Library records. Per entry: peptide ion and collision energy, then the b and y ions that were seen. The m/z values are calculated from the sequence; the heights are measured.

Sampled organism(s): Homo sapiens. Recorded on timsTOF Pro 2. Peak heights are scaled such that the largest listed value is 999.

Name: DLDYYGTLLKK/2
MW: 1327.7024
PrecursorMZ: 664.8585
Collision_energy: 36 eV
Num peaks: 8
344.15 999 b3
388.29 923 y3
507.21 227 b4
659.45 741 y6
670.27 333 b5
822.51 969 y7
985.57 409 y8
1100.60 530 y9

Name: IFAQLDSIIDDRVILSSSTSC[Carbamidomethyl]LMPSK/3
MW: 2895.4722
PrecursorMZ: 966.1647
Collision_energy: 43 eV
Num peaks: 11
261.16 117 b2
460.26 255 b4
573.34 563 b5
735.35 298 y6
888.48 244 b8
1010.46 319 y9
1097.50 117 y10
1162.58 446 y21^2+
1219.12 999 y22^2+
1283.15 425 y23^2+
1318.67 244 y24^2+

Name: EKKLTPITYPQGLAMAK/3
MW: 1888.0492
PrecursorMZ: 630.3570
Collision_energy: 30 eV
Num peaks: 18
405.76 345 b7^2+
408.23 511 y8^2+
420.23 166 y4
456.28 83 b8^2+
489.76 208 y9^2+
499.32 166 b4
533.31 131 y5
537.81 392 b9^2+
590.33 345 y6
600.37 606 b5
697.42 488 b6
718.39 238 y7
815.44 999 y8
816.46 65 y15^2+
911.56 166 b8
978.51 172 y9
1074.62 59 b9
1079.56 190 y10

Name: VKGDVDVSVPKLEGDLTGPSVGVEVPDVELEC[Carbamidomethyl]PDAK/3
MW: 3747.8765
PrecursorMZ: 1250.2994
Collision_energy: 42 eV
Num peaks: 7
590.26 645 y5
899.48 437 b9
1060.50 229 y9
1124.63 208 b11
1239.16 416 b25^2+
1272.58 999 y11
1371.65 458 y12

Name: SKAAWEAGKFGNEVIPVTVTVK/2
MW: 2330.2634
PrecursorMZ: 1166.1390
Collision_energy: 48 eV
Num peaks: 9
544.29 977 b5
673.33 521 b6
743.47 999 y7
856.55 282 y8
929.48 739 b9
1402.79 456 y13
1587.91 261 y15
1588.81 239 b15
1658.95 803 y16

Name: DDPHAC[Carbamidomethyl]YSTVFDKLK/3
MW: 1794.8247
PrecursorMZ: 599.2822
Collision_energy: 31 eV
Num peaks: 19
348.62 90 b6^2+
375.23 295 y6^2+
388.29 606 y3
425.76 270 y7^2+
430.16 475 b7^2+
465.17 434 b4
503.32 573 y4
536.21 459 b5
647.26 98 b11^2+
650.39 999 y5
696.24 418 b6
734.87 197 y12^2+
749.46 672 y6
783.39 336 y13^2+
850.50 90 y7
937.54 344 y8
946.34 254 b8
1047.38 246 b9
1331.67 254 y11

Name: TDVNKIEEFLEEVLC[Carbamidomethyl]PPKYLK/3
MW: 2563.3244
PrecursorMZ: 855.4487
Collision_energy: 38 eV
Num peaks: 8
430.19 369 b4
623.85 619 y10^2+
745.46 464 y6
800.41 690 b7
905.49 285 y7
1004.03 559 y16^2+
1018.58 119 y8
1174.63 999 y19^2+

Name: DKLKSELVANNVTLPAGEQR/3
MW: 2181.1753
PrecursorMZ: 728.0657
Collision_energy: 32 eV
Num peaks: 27
329.17 415 y6^2+
385.71 275 y7^2+
485.31 115 b4
489.24 193 y4
492.79 822 b9^2+
542.79 210 y10^2+
549.81 255 b10^2+
560.28 197 y5
572.34 243 b5
599.81 45 y11^2+
606.83 477 b11^2+
656.37 300 b12^2+
657.33 999 y6
706.89 218 b13^2+
770.42 493 y7
811.96 103 b15^2+
814.47 304 b7
871.46 395 y8
875.99 156 b17^2+
913.49 243 y17^2+
913.54 177 b8
970.53 275 y9
984.57 218 b9
1084.57 103 y10
1098.62 45 b10
1212.66 144 b11
1311.73 41 b12

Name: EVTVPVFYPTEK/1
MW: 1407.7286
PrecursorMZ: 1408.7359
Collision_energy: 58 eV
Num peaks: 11
330.17 145 b3
429.23 697 b4
474.26 697 y4
637.32 920 y5
784.39 999 y6
935.49 355 b8
980.51 394 y8
1032.54 342 b9
1133.59 289 b10
1180.62 368 y10
1262.63 868 b11

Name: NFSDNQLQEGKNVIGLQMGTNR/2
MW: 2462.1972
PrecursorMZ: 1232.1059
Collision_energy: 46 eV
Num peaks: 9
447.23 999 y4
706.28 698 b6
819.41 118 y7
876.44 129 y8
1076.46 494 b9
1088.59 301 y10
1202.63 107 y11
1261.58 118 b11
1387.75 473 y13

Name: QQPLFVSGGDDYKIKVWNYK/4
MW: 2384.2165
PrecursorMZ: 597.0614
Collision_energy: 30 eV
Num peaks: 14
310.18 554 y2
424.22 999 y3
467.26 526 b4
475.78 162 y7^2+
610.30 554 y4
614.33 621 b5
678.87 985 y10^2+
713.40 675 b6
764.89 904 y12^2+
793.40 756 y13^2+
800.43 149 b7
836.92 459 y14^2+
886.45 162 y15^2+
950.55 837 y7

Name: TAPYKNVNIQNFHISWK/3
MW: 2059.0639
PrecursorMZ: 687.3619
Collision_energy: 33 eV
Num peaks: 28
270.14 251 b3
333.19 561 y2
335.69 999 y5^2+
420.22 767 y3
444.73 709 b8^2+
466.24 400 y7^2+
530.27 400 y8^2+
533.31 606 y4
586.81 71 y9^2+
622.33 90 b11^2+
643.84 342 y10^2+
670.37 522 y5
693.37 90 y11^2+
750.39 84 y12^2+
764.39 174 b13^2+
814.44 419 y13^2+
817.44 64 y6
864.45 464 b15^2+
888.46 64 b8
895.97 277 y14^2+
931.48 84 y7
944.50 516 y15^2+
957.49 155 b16^2+
1001.54 232 b9
1059.54 161 y8
1172.62 71 y9
1286.66 180 y10
1499.78 64 y12

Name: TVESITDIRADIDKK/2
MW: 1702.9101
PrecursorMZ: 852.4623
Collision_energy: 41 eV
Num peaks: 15
275.21 943 y2
330.17 444 b3
390.23 222 y3
417.20 481 b4
503.32 185 y4
530.28 684 b5
618.35 185 y5
746.36 943 b7
958.57 185 y8
1073.59 389 y9
1174.64 204 y10
1201.61 999 b11
1374.76 204 y12
1429.72 426 b13
1503.80 204 y13